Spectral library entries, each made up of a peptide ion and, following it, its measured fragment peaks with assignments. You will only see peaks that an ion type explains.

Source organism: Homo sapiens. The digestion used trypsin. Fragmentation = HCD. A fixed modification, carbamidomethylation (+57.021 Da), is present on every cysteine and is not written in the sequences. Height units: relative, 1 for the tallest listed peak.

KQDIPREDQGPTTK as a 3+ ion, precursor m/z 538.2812
[101.071:0.05] imm(Q)
[129.102:1.00] y1-18
[130.086:0.20] y1-17
[147.113:0.28] y1
[230.150:0.06] y2-18
[239.150:0.06] b2-18
[240.133:0.11] b2-17
[244.093:0.07] internal-QD
[248.160:0.18] y2
[355.163:0.05] b3-17
[357.178:0.04] internal-QDI
[372.189:0.07] b3
[446.262:0.05] y4
[483.239:0.04] b8-17^2
[485.271:0.04] b4
[491.752:0.10] b8^2
[503.281:0.05] y5
[532.278:0.09] p-18^3
[532.605:0.72] p-17^3
[555.781:0.05] b9^2
[556.273:0.07] y10-17^2
[564.786:0.23] y10^2
[575.777:0.05] b10-17^2
[584.292:0.09] b10^2
[614.317:0.05] y6-17
[621.329:0.35] y11^2
[631.342:0.11] y6
[669.837:0.04] y12-18^2
[670.330:0.05] y12-17^2
[674.339:0.06] b12-18^2
[674.828:0.05] b12-17^2
[678.841:0.65] y12^2
[683.344:0.08] b12^2
[724.860:0.06] b13-18^2
[725.359:0.08] b13-17^2
[733.865:0.16] b13^2
[734.359:0.34] y13-17^2
[742.870:0.79] y13^2
[1128.561:0.05] y10
ID confidence: 0.99

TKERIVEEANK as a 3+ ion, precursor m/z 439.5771
[102.055:0.05] imm(E)
[129.102:1.00] y1-18
[130.086:0.14] y1-17
[147.113:0.17] y1
[212.139:0.04] b2-18
[230.150:0.04] b2
[244.129:0.04] y2-17
[258.150:0.03] b4^2
[261.155:0.07] y2
[332.192:0.07] y3
[364.227:0.05] b6^2
[405.895:0.07] y10^3
[428.747:0.03] b7^2
[433.574:0.10] p-18^3
[461.235:0.07] y4
[479.770:0.06] y8^2
[484.260:0.03] b8-18^2
[493.269:0.05] b8^2
[498.306:0.03] internal-ERIV
[515.294:0.03] b4
[519.781:0.03] b9-18^2
[528.784:0.04] b9^2
[535.287:0.07] y9-18^2
[535.780:0.06] y9-17^2
[544.290:0.66] y9^2
[572.267:0.02] y5-18
[590.277:0.10] y5
[599.827:0.03] y10-17^2
[608.338:0.16] y10^2
[628.378:0.03] b5
[689.341:0.03] y6
[727.446:0.03] b6
[856.487:0.03] b7
[1056.564:0.03] b9
ID confidence: 0.99

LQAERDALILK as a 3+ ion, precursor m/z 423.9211
[101.071:0.04] imm(Q)
[102.055:0.04] imm(E)
[129.102:0.62] y1-18
[130.086:0.51] y1-17
[147.112:0.84] y1
[225.123:0.15] b2-17
[242.149:0.20] b2
[242.185:0.09] y2-18
[260.196:0.54] y2
[373.279:0.09] y3
[383.696:0.04] b7-18^2
[392.702:0.05] b7^2
[414.767:0.04] y7^2
[440.235:0.04] b8-18^2
[472.213:0.04] internal-AERD
[479.287:0.05] y8^2
[514.807:1.00] y9^2
[557.400:0.03] y5
[569.832:0.11] y10-18^2
[570.324:0.49] y10-17^2
[578.837:0.57] y10^2
[756.392:0.04] a7
[766.381:0.03] b7-18
[767.367:0.17] b7-17
[784.391:0.27] b7
[869.484:0.11] a8
[879.459:0.04] b8-18
[880.451:0.22] b8-17
[897.475:0.40] b8
[982.559:0.07] a9
[1010.559:0.18] b9
ID confidence: 0.99

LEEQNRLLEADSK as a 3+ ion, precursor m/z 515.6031
[101.071:0.10] imm(Q)
[102.055:0.25] imm(E)
[129.102:0.74] y1-18
[130.086:0.37] y1-17
[147.113:0.57] y1
[215.139:0.95] a2
[216.133:0.16] y2-18
[234.145:1.00] y2
[243.134:0.38] b2
[349.171:0.10] y3
[385.692:0.07] b6^2
[420.209:0.15] y4
[523.285:0.07] y9^2
[549.252:0.13] y5
[578.305:0.06] y10-18^2
[587.314:0.20] y10^2
[642.830:0.19] y11-18^2
[651.836:0.89] y11^2
[662.333:0.09] y6
[707.353:0.23] y12-18^2
[716.357:0.84] y12^2
[883.461:0.19] b7
ID confidence: 0.99

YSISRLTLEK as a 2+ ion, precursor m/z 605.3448
[102.055:0.07] imm(E)
[129.102:0.41] y1-18
[130.086:0.25] y1-17
[136.076:0.51] imm(Y)
[147.113:0.38] y1
[173.129:0.05] internal-SI-28
[183.113:0.05] internal-SI-18
[201.123:1.00] internal-SI
[215.140:0.05] internal-LT
[223.107:0.14] a2
[233.096:0.06] b2-18
[251.102:0.10] b2
[258.144:0.15] y2-18
[276.155:0.11] y2
[389.241:0.04] y3
[480.300:0.06] y8^2
[523.812:0.15] y9^2
[596.338:0.08] p-18^2
[596.841:0.08] p-17^2
[821.457:0.10] b7
[846.507:0.13] y7
[906.537:0.09] a8
[934.537:0.19] b8
[959.593:0.09] y8
[1035.579:0.08] a9
[1046.621:0.12] y9
[1063.577:0.32] b9
ID confidence: 0.99

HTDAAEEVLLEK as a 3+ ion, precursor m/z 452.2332
[102.055:1.00] imm(E)
[110.071:0.75] imm(H)
[129.102:0.63] y1-18
[130.086:0.38] y1-17
[147.113:0.56] y1
[173.092:0.08] internal-AE-28
[185.165:0.15] internal-VL-28
[199.180:0.18] internal-LL-28
[201.087:0.08] internal-AE
[201.123:0.20] internal-EV-28
[213.159:0.17] internal-VL
[215.138:0.09] internal-LE-28
[227.175:0.16] internal-LL
[229.118:0.15] internal-EV
[239.114:0.27] b2
[241.082:0.18] internal-EE-18
[243.133:0.10] internal-LE
[258.145:0.51] y2-18
[259.091:0.10] internal-EE
[276.155:0.48] y2
[342.202:0.10] internal-EVL
[354.140:0.28] b3
[389.239:0.67] y3
[397.184:0.07] a4
[407.166:0.09] b4-18
[425.177:0.91] b4
[468.219:0.18] a5
[478.204:0.18] b5-18
[496.214:0.85] b5
[502.324:0.77] y4
[597.261:0.07] a6
[601.392:0.45] y5
[607.247:0.08] b6-18
[625.257:0.46] b6
[712.423:0.09] y6-18
[730.433:0.32] y6
[736.283:0.09] b7-18
[754.299:0.50] b7
[841.462:0.11] y7-18
[853.369:0.11] b8
[859.470:0.12] y7
ID confidence: 0.99